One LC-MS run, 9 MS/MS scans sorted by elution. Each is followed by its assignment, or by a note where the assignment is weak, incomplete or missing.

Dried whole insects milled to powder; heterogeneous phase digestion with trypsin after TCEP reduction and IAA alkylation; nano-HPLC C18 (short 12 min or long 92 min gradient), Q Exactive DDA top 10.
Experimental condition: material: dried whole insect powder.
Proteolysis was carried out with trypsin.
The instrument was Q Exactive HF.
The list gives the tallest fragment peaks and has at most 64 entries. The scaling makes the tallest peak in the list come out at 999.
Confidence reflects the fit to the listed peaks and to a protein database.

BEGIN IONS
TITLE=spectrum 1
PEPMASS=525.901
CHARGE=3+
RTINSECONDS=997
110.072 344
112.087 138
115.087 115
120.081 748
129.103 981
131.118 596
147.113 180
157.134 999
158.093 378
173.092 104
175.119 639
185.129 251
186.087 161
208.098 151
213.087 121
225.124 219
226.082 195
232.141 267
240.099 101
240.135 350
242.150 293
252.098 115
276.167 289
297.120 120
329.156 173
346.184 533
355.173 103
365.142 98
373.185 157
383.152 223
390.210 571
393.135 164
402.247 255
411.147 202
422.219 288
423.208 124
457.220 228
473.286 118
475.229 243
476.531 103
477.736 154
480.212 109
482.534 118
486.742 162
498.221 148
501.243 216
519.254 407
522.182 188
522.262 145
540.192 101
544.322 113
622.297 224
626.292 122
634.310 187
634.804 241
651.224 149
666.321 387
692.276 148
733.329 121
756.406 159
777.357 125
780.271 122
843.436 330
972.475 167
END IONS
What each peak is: y1 (175.119); y2 (276.167); y3 (390.210); y4 (519.254); y5 (666.321); b2 (242.150); y1-NH3 (158.093); y3-NH3 (373.185); y4-H2O (501.243); y6-H2O (777.357); b2-NH3 (225.124); internal-EKE(+23.96)-H2O (393.135); internal-EKE(+23.96) (411.147); internal-EKE(+23.96)E (540.192); immonium R-NH3 (112.087); immonium F (120.081)
Call: IQEKEEEFENTR plus an aluminium ion in place of three protons (+23.958 Da), site not determined
Confidence: 90%

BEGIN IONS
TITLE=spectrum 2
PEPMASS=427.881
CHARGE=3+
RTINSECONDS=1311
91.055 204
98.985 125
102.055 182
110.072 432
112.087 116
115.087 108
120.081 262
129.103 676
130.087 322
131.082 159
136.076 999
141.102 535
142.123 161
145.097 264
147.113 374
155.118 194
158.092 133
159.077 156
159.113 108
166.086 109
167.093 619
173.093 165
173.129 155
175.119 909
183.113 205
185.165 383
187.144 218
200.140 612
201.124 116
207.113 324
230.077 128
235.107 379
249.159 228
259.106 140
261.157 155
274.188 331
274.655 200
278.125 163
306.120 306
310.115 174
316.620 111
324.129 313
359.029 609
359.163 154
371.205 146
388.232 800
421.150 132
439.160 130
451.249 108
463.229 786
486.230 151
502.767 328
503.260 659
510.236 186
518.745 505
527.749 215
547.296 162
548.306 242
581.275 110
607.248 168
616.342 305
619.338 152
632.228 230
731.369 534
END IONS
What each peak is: y1 (175.119); y2 (274.188); y3 (388.232); y4 (503.260); y5 (616.342); y6 (731.369); y7²⁺ (463.229); y8²⁺ (527.749); y1-NH3 (158.092); y3-NH3 (371.205); y4-NH3 (486.230); y8-H2O²⁺ (518.745); a2 (200.140); internal-EH(+57.02)D-H2O (421.150); internal-EH(+57.02)D (439.160); immonium E (102.055); immonium H (110.072); immonium R-NH3 (112.087)
Call: NLEH(+57.02)DLDNVR
Confidence: 70%

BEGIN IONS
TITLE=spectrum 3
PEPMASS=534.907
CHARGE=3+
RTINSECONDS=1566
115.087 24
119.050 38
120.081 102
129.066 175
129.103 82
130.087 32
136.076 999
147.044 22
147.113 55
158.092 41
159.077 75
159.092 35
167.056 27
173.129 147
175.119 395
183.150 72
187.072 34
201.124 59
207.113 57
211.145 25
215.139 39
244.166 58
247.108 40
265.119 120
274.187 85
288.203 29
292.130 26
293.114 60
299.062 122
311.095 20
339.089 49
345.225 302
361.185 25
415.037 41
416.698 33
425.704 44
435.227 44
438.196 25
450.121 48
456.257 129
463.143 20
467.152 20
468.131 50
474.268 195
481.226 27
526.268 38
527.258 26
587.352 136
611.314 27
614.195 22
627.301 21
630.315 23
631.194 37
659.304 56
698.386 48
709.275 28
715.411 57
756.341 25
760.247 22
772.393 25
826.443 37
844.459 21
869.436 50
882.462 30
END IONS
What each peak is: y1 (175.119); y2 (274.187); y3 (345.225); y4 (474.268); y5 (587.352); y6 (715.411); y7 (844.459); b2 (129.066); b3 (292.130); b6 (631.194); y1-NH3 (158.092); y4-H2O (456.257); y6-NH3 (698.386); y7-H2O (826.443); internal-YE-CO (265.119); internal-YE (293.114); internal-E(+23.96)GQ (339.089); internal-EE(+23.96)GQ (468.131); immonium Y (136.076)
Call: GAYEEGQEQLEAVR with an aluminium ion in place of three protons (+23.958 Da); the site is not settled
Confidence: 90%

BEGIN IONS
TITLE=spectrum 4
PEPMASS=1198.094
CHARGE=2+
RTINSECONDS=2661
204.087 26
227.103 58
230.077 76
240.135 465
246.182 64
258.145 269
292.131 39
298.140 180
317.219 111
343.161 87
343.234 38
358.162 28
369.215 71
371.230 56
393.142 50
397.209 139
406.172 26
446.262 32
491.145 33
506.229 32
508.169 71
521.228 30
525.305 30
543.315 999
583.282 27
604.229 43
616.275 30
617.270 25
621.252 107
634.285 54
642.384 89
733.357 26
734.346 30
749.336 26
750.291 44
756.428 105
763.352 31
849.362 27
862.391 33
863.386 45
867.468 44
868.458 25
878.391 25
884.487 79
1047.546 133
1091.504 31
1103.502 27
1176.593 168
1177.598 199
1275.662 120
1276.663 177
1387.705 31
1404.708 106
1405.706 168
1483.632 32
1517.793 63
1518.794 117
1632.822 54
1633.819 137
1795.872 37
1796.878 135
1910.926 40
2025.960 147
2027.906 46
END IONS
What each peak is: y2 (246.182); y3 (317.219); y4 (446.262); y5 (543.315); y6 (642.384); y7 (756.428); y8 (884.487); y9 (1047.546); y10 (1176.593); y11 (1275.662); y12 (1404.708); y13 (1517.793); y14 (1632.822); y15 (1795.872); b3 (258.145); b4 (371.230); b8 (878.391); y5-H2O (525.305); y8-NH3 (867.468); b3-H2O (240.135); b10-NH3 (1103.502); a4 (343.234); internal-PE (227.103); internal-NN(+0.98) (230.077); internal-YQ (292.131); internal-PEA (298.140); internal-LNN(+0.98) (343.161); internal-DLE (358.162); internal-NN(+0.98)Y (393.142); internal-VPEA (397.209); internal-YQN (406.172); internal-LNN(+0.98)Y (506.229); internal-NN(+0.98)YD (508.169); internal-YDLE (521.228); y10 iso1 (1177.598); y11 iso1 (1276.663); y12 iso1 (1405.706)
Call: ASVLNN(+0.98)YDLEVEYQNVPEAVK
Confidence: 65%
Other contenders: ASVLN(+0.98)NYDLEVEYQNVPEAVK (30%)
Same sequence; the site is what is uncertain.

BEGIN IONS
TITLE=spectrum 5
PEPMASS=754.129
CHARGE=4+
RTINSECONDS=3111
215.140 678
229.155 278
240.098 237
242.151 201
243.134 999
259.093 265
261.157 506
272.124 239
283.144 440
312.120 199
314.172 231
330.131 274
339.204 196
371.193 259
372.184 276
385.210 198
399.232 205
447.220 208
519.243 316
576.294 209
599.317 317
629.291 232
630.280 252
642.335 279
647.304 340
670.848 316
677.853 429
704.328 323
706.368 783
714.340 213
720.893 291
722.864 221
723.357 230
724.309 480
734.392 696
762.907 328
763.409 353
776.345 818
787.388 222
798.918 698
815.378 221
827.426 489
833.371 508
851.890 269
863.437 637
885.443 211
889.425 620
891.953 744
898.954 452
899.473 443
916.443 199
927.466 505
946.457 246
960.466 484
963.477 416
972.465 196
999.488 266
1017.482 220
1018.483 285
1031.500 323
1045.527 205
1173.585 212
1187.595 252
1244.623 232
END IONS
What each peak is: y2 (261.157); y4 (519.243); y5 (647.304); y6 (776.345); y7 (889.425); y8 (960.466); y9 (1031.500); b3 (399.232); b5 (599.317); b11²⁺ (642.335); b12²⁺ (677.853); b13²⁺ (734.392); b14²⁺ (798.918); b15²⁺ (863.437); b16²⁺ (898.954); y3-H2O (372.184); y5-H2O (629.291); y5-NH3 (630.280); internal-EAE-H2O (312.120); internal-LEA (314.172); internal-EAE (330.131); internal-ELQ (371.193); internal-AALE (385.210)
Call: RLEAEKDELQAALEEAE(+57.02)AALEQEENK
Confidence: 15%
Other contenders: RLEAEKDELQAALEE(+57.02)AEAALEQEENK (15%); RLEAEKDELQAALE(+57.02)EAEAALEQEENK (10%); RLEAEKD(+57.02)ELQAALEEAEAALEQEENK (10%)
Same sequence; the site is what is uncertain.

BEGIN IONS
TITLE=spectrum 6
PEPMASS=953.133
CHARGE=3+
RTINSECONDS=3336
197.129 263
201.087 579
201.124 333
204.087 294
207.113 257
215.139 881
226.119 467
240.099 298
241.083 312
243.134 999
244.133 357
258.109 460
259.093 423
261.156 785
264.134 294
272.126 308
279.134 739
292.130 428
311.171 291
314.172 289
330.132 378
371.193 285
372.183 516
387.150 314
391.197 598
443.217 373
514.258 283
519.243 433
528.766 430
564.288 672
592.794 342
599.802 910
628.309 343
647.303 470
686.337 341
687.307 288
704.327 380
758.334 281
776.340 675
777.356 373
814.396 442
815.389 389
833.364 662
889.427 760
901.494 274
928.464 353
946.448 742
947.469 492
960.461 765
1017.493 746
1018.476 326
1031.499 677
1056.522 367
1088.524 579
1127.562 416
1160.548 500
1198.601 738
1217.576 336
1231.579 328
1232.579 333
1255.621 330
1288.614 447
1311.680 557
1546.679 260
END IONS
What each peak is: y2 (261.156); y4 (519.243); y5 (647.303); y6 (776.340); y7 (889.427); y8 (960.461); y9 (1031.499); y10 (1160.548); y11 (1231.579); y13 (1546.679); b2 (243.134); b3 (314.172); b4 (443.217); b6 (686.337); b7 (815.389); b8 (928.464); b9 (1056.522); b9²⁺ (528.766); b10 (1127.562); b10²⁺ (564.288); b11 (1198.601); b11²⁺ (599.802); b12 (1311.680); y2-NH3 (244.133); y3-H2O (372.183); y6-H2O (758.334); a2 (215.139); internal-EA (201.087); internal-E(+57.02)A-H2O (240.099); internal-EE-H2O (241.083); internal-E(+57.02)A (258.109); internal-EE (259.093); internal-AEA (272.126); internal-EAE (330.132); internal-ELQ (371.193); internal-EE(+57.02)A (387.150); y11 iso1 (1232.579)
Call: LEAEKDELQAALEE(+57.02)AEAALEQEENK
Confidence: 35%
Other contenders: LEAEKDELQAALE(+57.02)EAEAALEQEENK (25%); LEAEKDELQAALEEAE(+57.02)AALEQEENK (10%)
Same sequence; the site is what is uncertain.

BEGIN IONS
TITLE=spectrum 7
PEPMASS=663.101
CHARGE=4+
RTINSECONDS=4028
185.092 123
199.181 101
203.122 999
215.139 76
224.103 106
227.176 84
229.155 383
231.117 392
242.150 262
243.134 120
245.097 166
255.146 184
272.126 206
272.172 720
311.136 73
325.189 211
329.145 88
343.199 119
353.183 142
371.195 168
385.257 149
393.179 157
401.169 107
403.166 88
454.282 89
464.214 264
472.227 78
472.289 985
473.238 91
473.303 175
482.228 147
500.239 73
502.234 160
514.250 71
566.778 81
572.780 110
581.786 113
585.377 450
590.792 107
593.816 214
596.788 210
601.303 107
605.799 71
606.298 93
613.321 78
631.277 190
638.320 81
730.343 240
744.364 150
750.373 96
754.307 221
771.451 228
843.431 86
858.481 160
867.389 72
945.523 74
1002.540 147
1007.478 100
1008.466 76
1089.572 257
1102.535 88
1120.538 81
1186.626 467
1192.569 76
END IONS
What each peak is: y2 (272.172); y3 (385.257); y4 (472.289); y5 (585.377); y6 (771.451); y7 (858.481); y8 (945.523); y9 (1002.540); y10 (1089.572); y11 (1186.626); y11²⁺ (593.816); b2 (231.117); b5 (502.234); b6 (601.303); b7 (754.307); b8 (867.389); y2-NH3 (255.146); y4-H2O (454.282); a2 (203.122); internal-PS (185.092); internal-LL-CO (199.181); internal-LE-CO (215.139); internal-LL (227.176); internal-GAI (242.150); internal-LE (243.134); internal-VDG (272.126); internal-PSGS (329.145); internal-VDGV (371.195); internal-MVDG (403.166)
Call: VMVDGVELLEGAILPSGSSWLSLPR plus an aluminium ion in place of three protons (+23.958 Da), site not determined
Confidence: 90%

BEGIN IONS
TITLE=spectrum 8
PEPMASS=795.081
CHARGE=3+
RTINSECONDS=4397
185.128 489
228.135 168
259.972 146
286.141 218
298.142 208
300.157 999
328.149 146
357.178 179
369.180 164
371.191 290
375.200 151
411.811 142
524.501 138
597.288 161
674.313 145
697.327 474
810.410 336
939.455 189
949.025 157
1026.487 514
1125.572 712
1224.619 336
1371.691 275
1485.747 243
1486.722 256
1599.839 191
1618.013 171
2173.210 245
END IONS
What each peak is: y7 (697.327); y8 (810.410); y9 (939.455); y10 (1026.487); y12 (1224.619); y13 (1371.691); y14 (1485.747); b2 (185.128); b3 (300.157); b4 (371.191); internal-IN (228.135); internal-DAV (286.141); internal-INF (375.200)
Call: AIDAVESVINFVVSEITGGD(-18.01)HTK
Confidence: 60%
Other contenders: AIDAVESVINFVVSEIT(-18.01)GGDHTK (15%); AIDAVESVINFVVSEITGGDHT(-18.01)K (15%)
Same sequence; the site is what is uncertain.

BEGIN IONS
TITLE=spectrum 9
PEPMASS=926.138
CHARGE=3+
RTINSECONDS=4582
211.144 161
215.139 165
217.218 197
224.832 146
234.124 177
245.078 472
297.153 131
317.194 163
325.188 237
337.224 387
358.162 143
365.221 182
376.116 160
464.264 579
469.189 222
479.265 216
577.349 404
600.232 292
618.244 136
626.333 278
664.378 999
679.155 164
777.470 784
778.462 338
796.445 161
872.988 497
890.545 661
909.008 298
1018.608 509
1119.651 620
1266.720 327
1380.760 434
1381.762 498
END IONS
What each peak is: y3 (317.194); y4 (464.264); y5 (577.349); y6 (664.378); y7 (777.470); y8 (890.545); y9 (1018.608); y10 (1119.651); y11 (1266.720); y12 (1381.762); y14²⁺ (796.445); y17²⁺ (909.008); b3 (358.162); b5 (618.244); b4-H2O (469.189); b5-H2O (600.232); a2 (215.139); internal-PI (211.144); internal-DE (245.078); internal-PGPI (365.221); internal-DEM (376.116)
Call: ELDEMVNEAPGPIN(+0.98)FTQLLSLFAAR
Confidence: 40%
Other contenders: ELDEMVN(+0.98)EAPGPINFTQLLSLFAAR (35%); ELDEMVNEAPGPINFTQLLSLFAAR picked at isotope +1 (15%)